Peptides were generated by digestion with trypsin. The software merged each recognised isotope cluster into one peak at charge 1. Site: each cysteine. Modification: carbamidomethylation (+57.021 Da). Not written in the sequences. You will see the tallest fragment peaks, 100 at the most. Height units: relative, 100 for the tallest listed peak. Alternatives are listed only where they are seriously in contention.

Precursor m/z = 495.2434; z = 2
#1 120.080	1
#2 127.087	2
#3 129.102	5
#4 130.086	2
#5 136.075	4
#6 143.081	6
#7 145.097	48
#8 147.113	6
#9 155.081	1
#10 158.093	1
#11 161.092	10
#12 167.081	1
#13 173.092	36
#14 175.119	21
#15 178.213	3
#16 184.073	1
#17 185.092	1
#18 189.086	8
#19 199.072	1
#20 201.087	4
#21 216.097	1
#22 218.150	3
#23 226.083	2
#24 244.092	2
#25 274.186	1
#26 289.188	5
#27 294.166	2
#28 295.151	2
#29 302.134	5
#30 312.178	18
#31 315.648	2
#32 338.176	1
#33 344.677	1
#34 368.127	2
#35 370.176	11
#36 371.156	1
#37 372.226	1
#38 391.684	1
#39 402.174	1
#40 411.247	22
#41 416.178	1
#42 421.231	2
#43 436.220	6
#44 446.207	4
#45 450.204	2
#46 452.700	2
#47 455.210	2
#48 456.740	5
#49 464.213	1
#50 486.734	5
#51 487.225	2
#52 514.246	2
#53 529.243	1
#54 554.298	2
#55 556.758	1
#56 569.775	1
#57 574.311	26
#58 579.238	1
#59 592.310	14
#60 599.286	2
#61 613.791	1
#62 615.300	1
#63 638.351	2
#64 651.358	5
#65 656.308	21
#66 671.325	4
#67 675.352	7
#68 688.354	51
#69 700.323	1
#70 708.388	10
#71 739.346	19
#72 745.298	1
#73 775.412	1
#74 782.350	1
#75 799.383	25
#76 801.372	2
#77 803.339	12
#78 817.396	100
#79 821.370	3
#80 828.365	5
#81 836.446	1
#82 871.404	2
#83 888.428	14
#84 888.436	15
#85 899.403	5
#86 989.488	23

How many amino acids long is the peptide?
8 residues long.

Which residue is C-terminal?
Arginine, R.

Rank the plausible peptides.
TAENYVHR
Match confidence: confident

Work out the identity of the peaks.
imm(Y) = 136.075; a2 = 145.097; b2-18 = 155.081; y1-17 = 158.093; b2 = 173.092; y1 = 175.119; AE internal = 201.087; EN-28 internal = 216.097; EN-18 internal = 226.083; EN internal = 244.092; y2-18 = 294.166; y2-17 = 295.151; b3 = 302.134; y2 = 312.178; y5(2+) = 344.677; y3 = 411.247; b4 = 416.178; prec-17(2+) = 486.734; NYVH internal = 514.246; y4 = 574.311; b5 = 579.238; y5-17 = 671.325; y5 = 688.354; y6-18 = 799.383; y6 = 817.396; y7-17 = 871.404; y7 = 888.436; prec = 989.488